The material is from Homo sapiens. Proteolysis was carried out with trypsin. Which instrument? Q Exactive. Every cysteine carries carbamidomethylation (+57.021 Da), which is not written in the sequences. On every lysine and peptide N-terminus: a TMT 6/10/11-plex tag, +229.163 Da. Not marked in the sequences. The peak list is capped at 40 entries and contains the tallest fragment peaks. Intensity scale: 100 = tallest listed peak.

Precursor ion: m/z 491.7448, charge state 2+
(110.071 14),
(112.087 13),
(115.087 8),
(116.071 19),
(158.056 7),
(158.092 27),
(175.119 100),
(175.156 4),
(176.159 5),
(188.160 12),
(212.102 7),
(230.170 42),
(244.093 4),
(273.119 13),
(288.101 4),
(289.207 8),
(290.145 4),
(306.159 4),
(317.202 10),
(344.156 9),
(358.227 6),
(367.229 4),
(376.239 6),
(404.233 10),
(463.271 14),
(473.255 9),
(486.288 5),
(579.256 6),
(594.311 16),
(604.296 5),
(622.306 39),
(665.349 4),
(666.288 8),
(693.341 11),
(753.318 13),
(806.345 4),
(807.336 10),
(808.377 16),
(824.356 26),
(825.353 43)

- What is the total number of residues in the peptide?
  It contains 7 residues.

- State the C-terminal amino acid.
  Arginine (R)

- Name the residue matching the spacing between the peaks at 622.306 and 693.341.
  Here the gap is 71.035, a match for alanine (A) with its residue mass of 71.037.

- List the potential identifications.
  SSSMADR
Confidence: 0.98

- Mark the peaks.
  175.119	y1
290.145	y2
579.256	y5
666.288	y6
317.202	b1
404.233	b2
622.306	b4
693.341	b5
808.377	b6
158.092	y1-NH3
273.119	y2-NH3
344.156	y3-NH3
473.255	b3-H2O
604.296	b4-H2O
289.207	a1
376.239	a2
463.271	a3
594.311	a4
665.349	a5
112.087	imm(R-NH3)
230.170	cleaved tag

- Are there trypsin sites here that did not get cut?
  Zero.

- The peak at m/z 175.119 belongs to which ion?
  m/z 175.119 is identified as y1, representing the last residue (R), charge 1+.

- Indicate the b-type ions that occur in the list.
  b1, b2, b4, b5 and b6.